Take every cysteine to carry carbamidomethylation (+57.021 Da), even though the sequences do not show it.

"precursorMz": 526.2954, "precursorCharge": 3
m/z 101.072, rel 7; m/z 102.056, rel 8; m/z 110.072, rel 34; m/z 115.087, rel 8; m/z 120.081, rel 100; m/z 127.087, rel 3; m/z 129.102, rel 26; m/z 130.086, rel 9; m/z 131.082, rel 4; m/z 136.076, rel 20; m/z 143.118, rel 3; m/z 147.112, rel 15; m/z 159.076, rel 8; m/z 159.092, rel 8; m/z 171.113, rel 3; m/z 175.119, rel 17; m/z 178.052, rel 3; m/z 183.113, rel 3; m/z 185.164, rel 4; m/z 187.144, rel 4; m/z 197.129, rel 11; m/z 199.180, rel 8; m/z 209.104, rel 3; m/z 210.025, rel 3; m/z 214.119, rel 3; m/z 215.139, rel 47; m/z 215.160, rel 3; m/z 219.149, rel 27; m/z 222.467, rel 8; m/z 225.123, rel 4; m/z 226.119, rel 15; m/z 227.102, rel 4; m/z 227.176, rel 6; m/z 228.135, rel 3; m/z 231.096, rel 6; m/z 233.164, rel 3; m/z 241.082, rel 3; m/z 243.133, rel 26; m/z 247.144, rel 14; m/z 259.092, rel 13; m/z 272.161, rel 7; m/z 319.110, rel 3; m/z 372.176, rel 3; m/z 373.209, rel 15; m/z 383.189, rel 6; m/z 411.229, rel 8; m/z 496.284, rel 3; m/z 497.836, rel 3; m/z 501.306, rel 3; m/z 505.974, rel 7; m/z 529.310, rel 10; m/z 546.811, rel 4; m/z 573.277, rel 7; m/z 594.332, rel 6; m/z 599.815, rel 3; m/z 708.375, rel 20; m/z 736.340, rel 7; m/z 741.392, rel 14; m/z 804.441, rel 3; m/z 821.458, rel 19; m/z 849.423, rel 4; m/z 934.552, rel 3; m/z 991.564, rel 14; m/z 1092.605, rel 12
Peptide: IEELTGLLNQYRK
Match confidence: 99%
Close rivals: none
Modified residues: none
Monoisotopic mass: 1575.8621 Da
Share of listed intensity explained: 39%
Bond coverage: 9 of 12
Protein: Liprin-beta-2 (PPFIBP2, Q8ND30)
Location: 300-312
Protein's organism: Homo sapiens
Measured neutral mass: 1575.864 Da
Peak annotations:
m/z 101.072, rel 7, ann immonium Q; m/z 102.056, rel 8, ann immonium E; m/z 110.072, rel 34, ann none; m/z 115.087, rel 8, ann none; m/z 120.081, rel 100, ann none; m/z 127.087, rel 3, ann none; m/z 129.102, rel 26, ann y1-18; m/z 130.086, rel 9, ann y1-17; m/z 131.082, rel 4, ann none; m/z 136.076, rel 20, ann immonium Y; m/z 143.118, rel 3, ann none; m/z 147.112, rel 15, ann y1; m/z 159.076, rel 8, ann none; m/z 159.092, rel 8, ann none; m/z 171.113, rel 3, ann none; m/z 175.119, rel 17, ann none; m/z 178.052, rel 3, ann none; m/z 183.113, rel 3, ann none; m/z 185.164, rel 4, ann none; m/z 187.144, rel 4, ann none; m/z 197.129, rel 11, ann none; m/z 199.180, rel 8, ann none; m/z 209.104, rel 3, ann none; m/z 210.025, rel 3, ann none; m/z 214.119, rel 3, ann none; m/z 215.139, rel 47, ann a2; m/z 215.160, rel 3, ann none; m/z 219.149, rel 27, ann none; m/z 222.467, rel 8, ann none; m/z 225.123, rel 4, ann b2-18; m/z 226.119, rel 15, ann none; m/z 227.102, rel 4, ann none; m/z 227.176, rel 6, ann none; m/z 228.135, rel 3, ann none; m/z 231.096, rel 6, ann none; m/z 233.164, rel 3, ann none; m/z 241.082, rel 3, ann none; m/z 243.133, rel 26, ann b2; m/z 247.144, rel 14, ann none; m/z 259.092, rel 13, ann none; m/z 272.161, rel 7, ann internal LTG; m/z 319.110, rel 3, ann none; m/z 372.176, rel 3, ann b3; m/z 373.209, rel 15, ann none; m/z 383.189, rel 6, ann none; m/z 411.229, rel 8, ann y6^2; m/z 496.284, rel 3, ann y8^2; m/z 497.836, rel 3, ann none; m/z 501.306, rel 3, ann none; m/z 505.974, rel 7, ann none; m/z 529.310, rel 10, ann none; m/z 546.811, rel 4, ann y9^2; m/z 573.277, rel 7, ann none; m/z 594.332, rel 6, ann y4; m/z 599.815, rel 3, ann none; m/z 708.375, rel 20, ann y5; m/z 736.340, rel 7, ann none; m/z 741.392, rel 14, ann none; m/z 804.441, rel 3, ann y6-17; m/z 821.458, rel 19, ann y6; m/z 849.423, rel 4, ann none; m/z 934.552, rel 3, ann y7; m/z 991.564, rel 14, ann y8; m/z 1092.605, rel 12, ann y9

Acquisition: The sample was sourced from Homo sapiens. The sample: material: colon tissue; method: LC-MS/MS, Q Exactive HF. The protease here was trypsin. The peptide ions were fragmented by HCD.